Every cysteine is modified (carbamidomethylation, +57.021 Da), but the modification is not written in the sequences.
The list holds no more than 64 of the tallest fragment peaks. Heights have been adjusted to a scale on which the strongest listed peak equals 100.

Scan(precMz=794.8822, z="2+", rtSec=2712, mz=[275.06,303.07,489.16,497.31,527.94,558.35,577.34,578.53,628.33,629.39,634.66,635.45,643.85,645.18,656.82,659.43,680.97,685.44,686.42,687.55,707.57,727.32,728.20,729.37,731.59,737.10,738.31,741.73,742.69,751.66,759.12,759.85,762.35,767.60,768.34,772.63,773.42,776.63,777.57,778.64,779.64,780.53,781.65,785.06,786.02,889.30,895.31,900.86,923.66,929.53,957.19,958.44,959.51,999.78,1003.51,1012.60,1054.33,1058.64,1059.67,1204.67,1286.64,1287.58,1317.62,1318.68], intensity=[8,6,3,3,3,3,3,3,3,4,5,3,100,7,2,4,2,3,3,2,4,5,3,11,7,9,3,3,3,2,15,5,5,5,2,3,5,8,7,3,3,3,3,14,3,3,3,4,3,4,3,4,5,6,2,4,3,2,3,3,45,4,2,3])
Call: unassigned

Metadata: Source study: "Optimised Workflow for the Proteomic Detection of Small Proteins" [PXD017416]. The sample is from Bacillus subtilis subsp. subtilis str. 168. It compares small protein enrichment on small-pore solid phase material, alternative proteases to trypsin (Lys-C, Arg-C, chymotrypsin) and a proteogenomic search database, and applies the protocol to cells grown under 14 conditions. Sample conditions: strain: 168 trp+; material: cells (intracellular proteins); extract: Lys-C digest; method: LTQ Orbitrap Elite, CID. The protease here was trypsin. Precursors were fragmented using CID. Fragment tolerance: 0.5 m/z.